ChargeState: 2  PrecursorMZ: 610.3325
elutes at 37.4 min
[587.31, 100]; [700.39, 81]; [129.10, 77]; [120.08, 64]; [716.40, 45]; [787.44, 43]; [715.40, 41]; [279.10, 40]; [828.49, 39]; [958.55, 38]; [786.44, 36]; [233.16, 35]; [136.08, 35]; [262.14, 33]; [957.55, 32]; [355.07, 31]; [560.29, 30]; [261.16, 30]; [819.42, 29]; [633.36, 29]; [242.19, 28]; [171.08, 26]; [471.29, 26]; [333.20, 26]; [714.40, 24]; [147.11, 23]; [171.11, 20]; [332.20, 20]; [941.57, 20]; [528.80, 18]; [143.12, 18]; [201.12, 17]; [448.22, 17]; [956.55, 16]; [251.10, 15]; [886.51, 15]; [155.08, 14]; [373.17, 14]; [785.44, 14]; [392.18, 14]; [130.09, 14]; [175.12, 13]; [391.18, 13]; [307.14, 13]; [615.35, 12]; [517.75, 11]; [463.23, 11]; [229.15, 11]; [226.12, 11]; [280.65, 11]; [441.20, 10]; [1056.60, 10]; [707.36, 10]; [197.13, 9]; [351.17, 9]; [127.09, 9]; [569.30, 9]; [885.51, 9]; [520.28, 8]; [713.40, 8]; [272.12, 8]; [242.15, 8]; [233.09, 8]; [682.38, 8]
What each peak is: y1 +K (147.11), y2 +D (262.14), y3 +E (391.18), y5 +PV (587.31), y6 +L (700.39), y7 +K (828.49), y8 +L (941.57), y8++ (471.29), y9 +D (1056.60), y9++ (528.80), b2 +YD (279.10), b3 +L (392.18), b4 +K (520.28), b5 +L (633.36), y1-H2O (129.10), y1-NH3 (130.09), y3-H2O (373.17), y5-H2O (569.30), y6-H2O (682.38), b5-H2O (615.35), b6-NH3 (713.40), a2 (251.10), internal PVED (441.20), Y immonium (136.08)
ID: YDLKLPVEDK [0.99]
Modified residues: none
Cleavages seen: 8 of 9
Taxon: Homo sapiens
Observed mass: 1218.650 Da
Specificity: one end was not made by the enzyme
Order not fixed by the main ion series: P6-V7

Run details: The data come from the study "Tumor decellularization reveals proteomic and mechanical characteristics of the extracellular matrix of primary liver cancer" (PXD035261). Origin (species): Homo sapiens. enzyme=trypsin. Fragmentation by HCD; spectra measured on Orbitrap Fusion Lumos.